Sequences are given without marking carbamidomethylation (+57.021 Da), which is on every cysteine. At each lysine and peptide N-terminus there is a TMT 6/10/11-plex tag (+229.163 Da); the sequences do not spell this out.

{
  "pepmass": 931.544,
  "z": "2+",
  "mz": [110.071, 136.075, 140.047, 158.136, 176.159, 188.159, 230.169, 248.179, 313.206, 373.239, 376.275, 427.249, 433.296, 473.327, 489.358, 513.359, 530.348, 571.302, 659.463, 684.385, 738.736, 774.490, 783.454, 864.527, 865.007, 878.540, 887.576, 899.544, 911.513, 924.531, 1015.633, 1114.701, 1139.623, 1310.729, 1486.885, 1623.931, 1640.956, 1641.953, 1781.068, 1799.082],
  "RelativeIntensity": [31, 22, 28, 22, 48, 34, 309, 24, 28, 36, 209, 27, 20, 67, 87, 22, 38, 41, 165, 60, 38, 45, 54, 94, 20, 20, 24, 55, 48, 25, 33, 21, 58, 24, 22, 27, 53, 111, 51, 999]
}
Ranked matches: {"M[+15.9949]NGSLVQIDGILK": "99%"}
Modified residues: oxidation on M1
Matched intensity: 39%
Cleavages seen: 7 of 12
Protein: Triosephosphate isomerase (NEMVEDRAFT_v1g166299, A7S4D2)
Protein positions: 13-25
Protein's organism: Nematostella vectensis
Stretches of unproven order: M1-L5, G10-I11
Peak labels: intact tag = 230.17; y1 = 376.28; b2-CH4SO = 427.25; y2 = 489.36; b4-CH4SO = 571.30; y4 = 659.46; b5-CH4SO = 684.39; y5 = 774.49; b6-CH4SO = 783.45; y6 = 887.58; parent-CH4SO^2 = 899.54; b7-CH4SO = 911.51; y7 = 1015.63; y8 = 1114.70; b9-CH4SO = 1139.62

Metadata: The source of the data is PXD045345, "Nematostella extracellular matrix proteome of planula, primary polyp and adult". The specimen is from Nematostella vectensis. Recorded for this sample: material: decellularized mesoglea (extracellular matrix). Digestion protease: trypsin. MS instrument: Q Exactive.